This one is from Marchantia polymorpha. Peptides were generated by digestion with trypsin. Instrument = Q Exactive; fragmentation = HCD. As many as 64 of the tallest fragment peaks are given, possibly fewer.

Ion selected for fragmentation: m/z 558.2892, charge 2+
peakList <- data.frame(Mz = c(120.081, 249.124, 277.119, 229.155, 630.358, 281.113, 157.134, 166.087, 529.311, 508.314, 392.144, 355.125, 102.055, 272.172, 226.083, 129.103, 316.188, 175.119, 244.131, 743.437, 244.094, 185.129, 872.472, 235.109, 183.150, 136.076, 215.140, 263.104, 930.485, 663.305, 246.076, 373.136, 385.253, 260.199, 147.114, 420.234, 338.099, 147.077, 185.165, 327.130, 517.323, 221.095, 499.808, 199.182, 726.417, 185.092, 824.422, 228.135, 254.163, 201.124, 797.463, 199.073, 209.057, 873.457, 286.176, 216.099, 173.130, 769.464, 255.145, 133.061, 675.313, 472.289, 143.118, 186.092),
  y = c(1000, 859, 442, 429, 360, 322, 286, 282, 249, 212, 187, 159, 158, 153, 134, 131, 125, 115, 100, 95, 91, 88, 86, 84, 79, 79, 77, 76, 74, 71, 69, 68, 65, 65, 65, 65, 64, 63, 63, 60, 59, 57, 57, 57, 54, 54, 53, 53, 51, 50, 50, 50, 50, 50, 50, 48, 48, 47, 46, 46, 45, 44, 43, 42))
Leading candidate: ENELTGSIPR
Estimated probability: 0.99
Monoisotopic mass: 1114.5619 Da
Precursor mass error: +1.8 ppm
Explained intensity: 22%
Bonds covered: 8 of 9
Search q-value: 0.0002
Neutral mass: 1114.564 Da
Fragment assignments: y_1 175.12, y_2 272.17, y_3 385.25, y_4 472.29, y_5 529.31, y_6 630.36, y_7 743.44, b_2 244.09, b_3 373.14, y_2-H2O 254.16, y_2-NH3 255.15, y_7-NH3 726.42, b_2-H2O 226.08, b_3-H2O 355.13, a_1 102.06, a_2 216.10